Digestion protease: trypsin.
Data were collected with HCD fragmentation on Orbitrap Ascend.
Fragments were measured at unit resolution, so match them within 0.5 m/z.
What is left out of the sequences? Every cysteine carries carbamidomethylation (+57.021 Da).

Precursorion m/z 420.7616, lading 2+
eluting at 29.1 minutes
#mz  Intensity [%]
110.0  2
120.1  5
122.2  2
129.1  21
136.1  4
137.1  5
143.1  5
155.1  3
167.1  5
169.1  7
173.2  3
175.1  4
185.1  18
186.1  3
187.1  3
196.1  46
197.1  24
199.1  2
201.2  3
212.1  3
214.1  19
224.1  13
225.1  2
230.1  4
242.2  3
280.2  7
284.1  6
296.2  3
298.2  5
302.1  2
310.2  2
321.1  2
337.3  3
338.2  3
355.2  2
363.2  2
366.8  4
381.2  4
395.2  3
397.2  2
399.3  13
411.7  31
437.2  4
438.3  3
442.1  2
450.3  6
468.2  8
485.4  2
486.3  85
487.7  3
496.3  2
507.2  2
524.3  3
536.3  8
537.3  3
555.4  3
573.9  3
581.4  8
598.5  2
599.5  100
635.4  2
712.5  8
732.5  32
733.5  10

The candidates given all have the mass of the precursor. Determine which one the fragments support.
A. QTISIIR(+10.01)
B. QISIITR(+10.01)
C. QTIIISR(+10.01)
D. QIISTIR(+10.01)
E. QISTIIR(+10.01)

Answer D: QIISTIR(+10.01). For the b and y ions, the match counts are 5 for A, 7 for B, 3 for C, 9 for D and 6 for E.

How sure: very strong
Assignments: 167.1 y1-H2O, 185.1 y1, 214.1 a2, 224.1 b2-H2O, 242.2 b2, 280.2 y2-H2O, 298.2 y2, 337.3 b3-H2O, 338.2 b3-NH3, 355.2 b3, 399.3 y3, 411.7 p-H2O++, 468.2 y4-H2O, 486.3 y4, 581.4 y5-H2O, 599.5 y5, 712.5 y6